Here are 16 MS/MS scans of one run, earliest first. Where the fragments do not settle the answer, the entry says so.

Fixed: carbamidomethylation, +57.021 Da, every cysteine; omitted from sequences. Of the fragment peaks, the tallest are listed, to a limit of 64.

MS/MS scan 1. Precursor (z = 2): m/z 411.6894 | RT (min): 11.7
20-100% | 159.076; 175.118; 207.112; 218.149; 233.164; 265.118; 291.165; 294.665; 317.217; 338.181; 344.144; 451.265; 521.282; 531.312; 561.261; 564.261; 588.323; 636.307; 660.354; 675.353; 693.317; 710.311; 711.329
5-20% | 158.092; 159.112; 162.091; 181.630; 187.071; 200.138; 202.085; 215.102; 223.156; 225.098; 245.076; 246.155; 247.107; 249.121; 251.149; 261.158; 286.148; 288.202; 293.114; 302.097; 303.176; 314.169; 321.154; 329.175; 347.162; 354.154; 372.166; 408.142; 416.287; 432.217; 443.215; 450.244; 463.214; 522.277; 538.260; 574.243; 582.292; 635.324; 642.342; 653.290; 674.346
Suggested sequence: DADAFQR
Certainty: 75%
Other candidates: none of these 25%
Interpreted peaks:
- 175.118: y1
- 303.176: y2
- 450.244: y3
- 521.282: y4
- 636.307: y5
- 187.071: b2
- 302.097: b3
- 158.092: y1-NH3
- 286.148: y2-NH3
- 159.076: a2

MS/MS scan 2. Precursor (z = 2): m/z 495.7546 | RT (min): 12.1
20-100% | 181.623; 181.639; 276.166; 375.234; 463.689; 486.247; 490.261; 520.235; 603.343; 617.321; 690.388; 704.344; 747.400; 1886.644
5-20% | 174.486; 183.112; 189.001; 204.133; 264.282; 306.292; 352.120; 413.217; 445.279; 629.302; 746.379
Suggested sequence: QNGSLDVTR via the M+1 peak
Certainty: 99%
Interpreted peaks:
- 276.166: y2
- 375.234: y3
- 490.261: y4
- 603.343: y5
- 747.400: y7
- 486.247: p-H2O++

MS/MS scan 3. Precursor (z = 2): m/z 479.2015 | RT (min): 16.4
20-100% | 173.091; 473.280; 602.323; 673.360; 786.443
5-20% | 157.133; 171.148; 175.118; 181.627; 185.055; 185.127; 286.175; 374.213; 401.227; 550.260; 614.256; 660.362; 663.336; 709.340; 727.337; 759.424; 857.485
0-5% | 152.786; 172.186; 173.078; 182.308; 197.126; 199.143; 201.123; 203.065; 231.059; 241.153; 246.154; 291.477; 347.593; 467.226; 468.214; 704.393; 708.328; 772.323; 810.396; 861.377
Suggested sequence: DDIM(ox)REY
Certainty: 55%
Other candidates: none of these 45%
Interpreted peaks:
- 467.226: y3
- 614.256: y4
- 727.337: y5
- 231.059: b2
- 550.260: y4-CH4SO
- 709.340: y5-H2O
- 203.065: a2

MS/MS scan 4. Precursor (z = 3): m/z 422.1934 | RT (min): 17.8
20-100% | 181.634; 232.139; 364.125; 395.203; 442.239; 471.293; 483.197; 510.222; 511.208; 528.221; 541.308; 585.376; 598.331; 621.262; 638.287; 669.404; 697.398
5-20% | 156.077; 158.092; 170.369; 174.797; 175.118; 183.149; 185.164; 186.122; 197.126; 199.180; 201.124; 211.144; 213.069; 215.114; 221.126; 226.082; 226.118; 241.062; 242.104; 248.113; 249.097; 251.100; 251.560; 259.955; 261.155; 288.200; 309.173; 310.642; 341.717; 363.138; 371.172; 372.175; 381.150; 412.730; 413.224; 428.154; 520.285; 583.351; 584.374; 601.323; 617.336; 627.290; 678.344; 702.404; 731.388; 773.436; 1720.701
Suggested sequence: QHDFVQDYGR
Certainty: 99%
Interpreted peaks:
- 175.118: y1
- 232.139: y2
- 395.203: y3
- 510.222: y4
- 638.287: y5
- 381.150: b3
- 528.221: b4
- 627.290: b5
- 158.092: y1-NH3
- 215.114: y2-NH3
- 621.262: y5-NH3
- 310.642: y5-H2O++
- 248.113: b2-H2O
- 249.097: b2-NH3
- 363.138: b3-H2O
- 364.125: b3-NH3

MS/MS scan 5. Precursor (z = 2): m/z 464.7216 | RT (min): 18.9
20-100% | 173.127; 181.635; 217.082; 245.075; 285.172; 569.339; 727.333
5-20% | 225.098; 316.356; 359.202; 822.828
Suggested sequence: DEDPLSPR
Certainty: 65%
Other candidates: none of these 35%
Interpreted peaks:
- 359.202: y3
- 569.339: y5
- 285.172: y5++
- 245.075: b2
- 217.082: a2

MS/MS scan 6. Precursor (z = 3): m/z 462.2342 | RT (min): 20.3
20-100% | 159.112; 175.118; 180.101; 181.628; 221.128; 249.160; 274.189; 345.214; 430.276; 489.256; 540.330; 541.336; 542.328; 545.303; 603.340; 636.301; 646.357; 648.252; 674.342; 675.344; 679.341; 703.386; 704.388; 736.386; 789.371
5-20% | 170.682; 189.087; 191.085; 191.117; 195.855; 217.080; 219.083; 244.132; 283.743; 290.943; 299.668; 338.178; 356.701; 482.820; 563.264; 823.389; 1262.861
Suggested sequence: LM(ox)VVHDEN(deam)GVVR
Certainty: 99%
Interpreted peaks:
- 175.118: y1
- 274.189: y2
- 430.276: y4
- 545.303: y5
- 674.342: y6
- 789.371: y7
- 636.301: y11++

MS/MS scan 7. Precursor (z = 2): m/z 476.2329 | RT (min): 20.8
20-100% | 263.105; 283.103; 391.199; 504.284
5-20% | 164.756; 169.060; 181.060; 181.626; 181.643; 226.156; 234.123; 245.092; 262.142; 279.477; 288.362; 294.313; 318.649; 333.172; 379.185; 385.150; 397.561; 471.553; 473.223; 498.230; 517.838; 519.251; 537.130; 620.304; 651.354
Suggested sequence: EGNFLKPM(ox)
Certainty: 99%
Interpreted peaks:
- 263.105: y2
- 391.199: y3
- 504.284: y4
- 651.354: y5
- 169.060: b2-H2O
- 283.103: b3-H2O
- 226.156: KP internal

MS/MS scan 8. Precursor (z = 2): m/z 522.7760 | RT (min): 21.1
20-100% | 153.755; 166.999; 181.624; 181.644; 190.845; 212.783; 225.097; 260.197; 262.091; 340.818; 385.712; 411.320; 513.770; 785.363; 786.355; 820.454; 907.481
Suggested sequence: HSFLANDLK
Certainty: 70%
Other candidates: none of these 30%
Interpreted peaks:
- 260.197: y2
- 820.454: y7
- 907.481: y8
- 225.097: b2
- 785.363: b7
- 513.770: p-H2O++

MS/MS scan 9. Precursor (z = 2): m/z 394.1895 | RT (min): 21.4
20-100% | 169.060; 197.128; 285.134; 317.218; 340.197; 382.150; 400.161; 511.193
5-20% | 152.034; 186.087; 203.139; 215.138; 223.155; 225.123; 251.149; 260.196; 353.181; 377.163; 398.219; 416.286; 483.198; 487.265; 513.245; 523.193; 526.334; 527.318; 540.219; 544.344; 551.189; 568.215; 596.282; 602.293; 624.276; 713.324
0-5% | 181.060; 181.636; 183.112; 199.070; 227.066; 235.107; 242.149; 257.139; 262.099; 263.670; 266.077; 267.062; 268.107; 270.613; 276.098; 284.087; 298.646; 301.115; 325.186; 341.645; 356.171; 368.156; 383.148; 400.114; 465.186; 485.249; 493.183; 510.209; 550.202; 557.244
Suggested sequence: GQDFHIA
Certainty: 90%
Interpreted peaks:
- 203.139: y2
- 340.197: y3
- 487.265: y4
- 602.293: y5
- 186.087: b2
- 301.115: b3
- 713.324: y6-NH3
- 169.060: b2-NH3
- 284.087: b3-NH3
- 568.215: b5-NH3

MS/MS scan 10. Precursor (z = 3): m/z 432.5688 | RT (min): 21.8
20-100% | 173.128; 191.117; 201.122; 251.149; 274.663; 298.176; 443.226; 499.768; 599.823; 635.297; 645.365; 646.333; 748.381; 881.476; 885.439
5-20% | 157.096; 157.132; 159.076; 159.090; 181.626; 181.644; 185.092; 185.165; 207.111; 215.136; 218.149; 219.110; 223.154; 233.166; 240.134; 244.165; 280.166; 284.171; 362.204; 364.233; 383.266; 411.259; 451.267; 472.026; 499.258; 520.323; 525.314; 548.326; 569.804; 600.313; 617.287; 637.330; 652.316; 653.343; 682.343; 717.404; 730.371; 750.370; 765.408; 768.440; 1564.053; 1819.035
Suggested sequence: PSILHLSGEGSAK
Certainty: 99%
Interpreted peaks:
- 218.149: y2
- 362.204: y4
- 635.297: y7
- 748.381: y8
- 885.439: y9
- 443.226: y9++
- 499.768: y10++
- 599.823: y12++
- 185.092: b2
- 298.176: b3
- 411.259: b4
- 548.326: b5
- 274.663: b5++
- 201.122: y2-NH3
- 617.287: y7-H2O
- 730.371: y8-H2O
- 280.166: b3-H2O
- 157.096: a2
- 383.266: a4
- 520.323: a5
- 159.076: SA internal
- 223.154: LH-CO internal
- 251.149: LH internal
- 364.233: ILH internal
- 451.267: SILH internal

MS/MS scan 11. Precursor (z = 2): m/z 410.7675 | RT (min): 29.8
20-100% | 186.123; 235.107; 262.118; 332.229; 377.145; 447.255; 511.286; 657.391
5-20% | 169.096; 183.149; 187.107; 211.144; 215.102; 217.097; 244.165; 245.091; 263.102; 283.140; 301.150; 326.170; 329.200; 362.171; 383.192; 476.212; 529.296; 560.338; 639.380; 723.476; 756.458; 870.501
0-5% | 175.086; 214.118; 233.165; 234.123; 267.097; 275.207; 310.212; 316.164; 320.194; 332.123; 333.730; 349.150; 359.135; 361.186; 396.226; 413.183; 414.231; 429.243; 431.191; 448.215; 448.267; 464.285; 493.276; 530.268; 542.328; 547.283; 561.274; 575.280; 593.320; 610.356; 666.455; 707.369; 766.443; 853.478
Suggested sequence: PGPLVLPK
Certainty: 55%
Other candidates: none of these 45%
Interpreted peaks:
- 244.165: y2
- 666.455: y6
- 333.730: y6++
- 723.476: y7
- 464.285: b5
- 234.123: b3-H2O

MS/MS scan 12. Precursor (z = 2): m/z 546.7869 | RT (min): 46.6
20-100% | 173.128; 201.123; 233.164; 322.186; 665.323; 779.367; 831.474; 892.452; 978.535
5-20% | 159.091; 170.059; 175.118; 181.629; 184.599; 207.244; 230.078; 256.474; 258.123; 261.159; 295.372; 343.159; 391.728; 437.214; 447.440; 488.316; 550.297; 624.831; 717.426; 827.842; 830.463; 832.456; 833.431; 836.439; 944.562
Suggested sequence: SLINDIDFR
Certainty: 99%
Interpreted peaks:
- 175.118: y1
- 322.186: y2
- 437.214: y3
- 550.297: y4
- 665.323: y5
- 779.367: y6
- 892.452: y7
- 201.123: b2
- 173.128: a2
- 230.078: ND internal
- 343.159: IND internal

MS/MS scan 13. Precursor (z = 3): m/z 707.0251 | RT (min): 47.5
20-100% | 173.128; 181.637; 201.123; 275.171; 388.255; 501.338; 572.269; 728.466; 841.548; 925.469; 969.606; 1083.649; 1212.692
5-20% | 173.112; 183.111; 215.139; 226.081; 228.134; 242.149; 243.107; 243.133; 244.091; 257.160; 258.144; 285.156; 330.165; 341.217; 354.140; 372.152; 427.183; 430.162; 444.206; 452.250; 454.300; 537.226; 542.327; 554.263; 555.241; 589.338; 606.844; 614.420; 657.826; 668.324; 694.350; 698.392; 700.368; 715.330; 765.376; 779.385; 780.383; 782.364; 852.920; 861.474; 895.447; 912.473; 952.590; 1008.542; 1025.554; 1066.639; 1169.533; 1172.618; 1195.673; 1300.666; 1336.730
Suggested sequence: INGQFGTVEFVPIHFM(ox)HK via the M+2 peak
Certainty: 55%
Other candidates: none of these 45%
Interpreted peaks:
- 715.330: y5
- 925.469: y7
- 1300.666: y10
- 700.368: y11++
- 779.385: y13++
- 852.920: y14++
- 228.134: b2
- 285.156: b3
- 861.474: y7-CH4SO
- 257.160: a3

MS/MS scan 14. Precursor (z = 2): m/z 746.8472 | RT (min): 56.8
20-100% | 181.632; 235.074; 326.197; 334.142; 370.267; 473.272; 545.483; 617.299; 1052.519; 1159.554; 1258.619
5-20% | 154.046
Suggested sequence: SM(ox)VNEWIHGGFSL
Certainty: 85%
Other candidates: none of these 15%
Interpreted peaks:
- 617.299: y6
- 1159.554: y10
- 1258.619: y11
- 235.074: b2
- 334.142: b3

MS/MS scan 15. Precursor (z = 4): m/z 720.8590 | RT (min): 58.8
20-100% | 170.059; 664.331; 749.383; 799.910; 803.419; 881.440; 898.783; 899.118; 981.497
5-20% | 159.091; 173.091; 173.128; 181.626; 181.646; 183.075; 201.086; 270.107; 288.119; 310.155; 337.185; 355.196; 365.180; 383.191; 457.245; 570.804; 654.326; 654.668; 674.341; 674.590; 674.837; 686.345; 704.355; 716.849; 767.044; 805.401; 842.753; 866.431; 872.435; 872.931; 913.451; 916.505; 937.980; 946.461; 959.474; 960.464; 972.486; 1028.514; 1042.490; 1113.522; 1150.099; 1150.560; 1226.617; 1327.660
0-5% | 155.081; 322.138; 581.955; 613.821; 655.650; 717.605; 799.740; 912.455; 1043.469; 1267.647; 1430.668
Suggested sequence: WPAINPFHWGYNGTVSHIVGENGSIK
Certainty: 90%
Interpreted peaks:
- 704.355: y7
- 803.419: y8
- 916.505: y9
- 570.804: y11++
- 866.431: y17++
- 959.474: y18++
- 767.044: y21+++
- 842.753: y23+++
- 898.783: y25+++
- 674.341: y25++++
- 686.345: y7-H2O
- 946.461: b8-NH3
- 159.091: immonium W
- 674.590: y25++++ isotope
- 674.837: y25++++ 2nd isotope
- 899.118: y25+++ isotope

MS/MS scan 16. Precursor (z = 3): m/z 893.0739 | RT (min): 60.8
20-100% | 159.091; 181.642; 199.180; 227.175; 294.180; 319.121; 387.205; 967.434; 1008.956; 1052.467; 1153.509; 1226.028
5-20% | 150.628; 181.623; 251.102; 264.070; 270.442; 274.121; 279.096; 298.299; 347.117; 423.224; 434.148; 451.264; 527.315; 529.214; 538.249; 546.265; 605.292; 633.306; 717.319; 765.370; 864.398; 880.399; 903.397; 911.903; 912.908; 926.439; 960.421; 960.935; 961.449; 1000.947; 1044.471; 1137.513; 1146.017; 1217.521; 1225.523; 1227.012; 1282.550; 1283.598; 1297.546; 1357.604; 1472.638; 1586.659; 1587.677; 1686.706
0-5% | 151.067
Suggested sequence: LLCWSPPHVDNGFWSDNIDEFK via the M+1 peak
Certainty: 70%
Other candidates: none of these 30%
Interpreted peaks:
- 294.180: y2
- 423.224: y3
- 538.249: y4
- 765.370: y6
- 880.399: y7
- 967.434: y8
- 1153.509: y9
- 1357.604: y11
- 1586.659: y13
- 911.903: y15++
- 960.421: y16++
- 1008.956: y17++
- 1052.467: y18++
- 1225.523: y20++
- 227.175: b2
- 387.205: b3
- 903.397: y15-NH3++
- 199.180: a2
- 274.121: LC internal
- 319.121: CW-CO internal
- 347.117: CW internal
- 434.148: CWS internal
- 546.265: PPHVD internal
- 159.091: immonium W
- 1226.028: y20++ isotope

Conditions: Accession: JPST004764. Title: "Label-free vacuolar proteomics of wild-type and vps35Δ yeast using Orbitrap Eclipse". The sample derives from Saccharomyces cerevisiae. The study asks which proteins, especially retromer cargoes, accumulate in the vacuole when the retromer subunit Vps35 is missing. Vacuoles were isolated from wild-type and vps35 deletion budding yeast grown to stationary phase and compared by label-free proteomics. Recorded for this sample: strain: BY4741; material: isolated vacuoles; genotype: wild type; time: stationary phase. Digest: trypsin. Acquired on Orbitrap Eclipse with HCD.